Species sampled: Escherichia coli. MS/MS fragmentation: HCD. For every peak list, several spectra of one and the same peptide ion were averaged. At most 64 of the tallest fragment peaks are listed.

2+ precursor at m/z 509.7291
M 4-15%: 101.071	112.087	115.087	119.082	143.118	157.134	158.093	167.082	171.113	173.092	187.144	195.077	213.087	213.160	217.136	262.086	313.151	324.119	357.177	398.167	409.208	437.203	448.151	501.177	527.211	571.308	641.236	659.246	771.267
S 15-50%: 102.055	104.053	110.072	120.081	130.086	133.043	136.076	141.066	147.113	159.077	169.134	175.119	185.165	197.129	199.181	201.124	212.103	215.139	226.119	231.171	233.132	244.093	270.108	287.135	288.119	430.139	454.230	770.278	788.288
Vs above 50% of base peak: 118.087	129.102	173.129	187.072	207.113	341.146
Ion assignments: 118.087 = y1 +V | 231.171 = y2 +L | 571.308 = y5 +PNE | 187.072 = b2 +GE | 288.119 = b3 +T | 448.151 = b4 +C[Carbamidomethyl] | 659.246 = b6 +PN | 788.288 = b7 +E | 213.160 = y2-H2O | 270.108 = b3-H2O | 430.139 = b4-H2O | 641.236 = b6-H2O | 770.278 = b7-H2O | 771.267 = b7-NH3 | 159.077 = a2 | 341.146 = int(PNE) | 357.177 = int(NEL) | 454.230 = int(PNEL) | 501.177 = int(C[Carbamidomethyl]PNE) | 102.055 = immonium E | 133.043 = immonium C(cam)
Ranked matches:
1. GETC[Carbamidomethyl]PNELV (0.99)
Formula: C41H67N11O17S | Theoretical neutral mass: 1017.4437 Da | Intensity explained: 37% | Protein: D-lactate dehydrogenase (ldhA, P52643)